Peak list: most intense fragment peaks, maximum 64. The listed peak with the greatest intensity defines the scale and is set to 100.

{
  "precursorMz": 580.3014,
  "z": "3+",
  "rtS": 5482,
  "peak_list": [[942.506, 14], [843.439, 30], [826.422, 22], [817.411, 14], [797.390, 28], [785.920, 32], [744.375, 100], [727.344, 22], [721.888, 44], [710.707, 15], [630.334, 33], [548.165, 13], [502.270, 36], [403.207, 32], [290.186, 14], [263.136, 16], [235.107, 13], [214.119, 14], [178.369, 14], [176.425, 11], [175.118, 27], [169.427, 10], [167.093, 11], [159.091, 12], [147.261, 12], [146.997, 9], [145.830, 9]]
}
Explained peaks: 175.118 -> y1, 214.119 -> int. VN, 235.107 -> int. FS, 403.207 -> y3, 502.270 -> y4, 630.334 -> y5, 727.344 -> y6-NH3, 744.375 -> y6, 797.390 -> b7, 826.422 -> y7-NH3, 843.439 -> y7, 942.506 -> y8
Likeliest peptide: YSQFSLAVVNQVNNR
Probability correct: 99%
Also possible: none close
Molecular formula: C76H119N23O24 | Precursor mass error: +1.5 ppm | Share of listed intensity explained: 61% | Cleavages seen: 7 of 14 | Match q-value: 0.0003 | Order taken from the database: Y1-A7

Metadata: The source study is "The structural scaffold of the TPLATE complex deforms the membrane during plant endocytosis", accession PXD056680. The sample derives from Arabidopsis thaliana. Cleaved with trypsin.